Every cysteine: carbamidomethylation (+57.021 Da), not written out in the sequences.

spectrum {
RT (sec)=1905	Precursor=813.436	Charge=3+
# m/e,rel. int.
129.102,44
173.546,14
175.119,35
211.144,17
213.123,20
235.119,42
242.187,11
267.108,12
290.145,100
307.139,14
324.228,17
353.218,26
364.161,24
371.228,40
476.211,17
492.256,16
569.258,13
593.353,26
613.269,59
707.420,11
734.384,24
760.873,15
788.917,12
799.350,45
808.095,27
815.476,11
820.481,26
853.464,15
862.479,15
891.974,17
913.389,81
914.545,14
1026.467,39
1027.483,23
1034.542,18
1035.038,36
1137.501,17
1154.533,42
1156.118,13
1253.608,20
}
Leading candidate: KLEPHEKPLLVQLNWHADDR, probability 99%
Explained intensity: 79%
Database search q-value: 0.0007
Order taken from the database: K1-L2, P4-E6, P8-L10, A17-D18
Assignments: y1 at 175.119, internal PL at 211.144, internal PH at 235.119, b2 at 242.187, internal HE at 267.108, y2 at 290.145, y5^2 at 307.139, internal PLL at 324.228, b3-H2O at 353.218, internal EPH at 364.161, b3 at 371.228, y4 at 476.211, internal PHEK at 492.256, y9-NH3^2 at 569.258, b10^2 at 593.353, y5 at 613.269, b6 at 734.384, y13^2 at 788.917, y6 at 799.350, b14^2 at 820.481, b7 at 862.479, y7 at 913.389, y8 at 1026.467, y17^2 at 1034.542, y17^2+i at 1035.038, y9-NH3 at 1137.501, y9 at 1154.533, y10 at 1253.608

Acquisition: The protease here was trypsin. Mass spectrometer used: Orbitrap Fusion.